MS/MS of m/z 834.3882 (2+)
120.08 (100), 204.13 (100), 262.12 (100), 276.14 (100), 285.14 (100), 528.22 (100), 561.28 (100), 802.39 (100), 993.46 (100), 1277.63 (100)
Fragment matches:
y2 204.13
y9 993.46
b2 262.12
b4 528.22
int(HF) 285.14
immonium F 120.08
Suggested sequence: NFEHFNDGEQFVGK (fairly high)
Molecular formula: C75H102N20O24
Calculated mass: 1666.7376 Da
Precursor mass error: +14.5 ppm
Intensity explained: 60%
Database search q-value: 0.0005
From protein: phosphoenolpyruvate carboxykinase (ATP) (CHLRE_02g141400v5, A8J0N7)
Organism: Chlamydomonas reinhardtii

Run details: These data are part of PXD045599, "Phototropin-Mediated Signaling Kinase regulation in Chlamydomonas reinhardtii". Sample species: Chlamydomonas reinhardtii. Proteolytic enzyme: trypsin. The data come from TripleTOF 5600.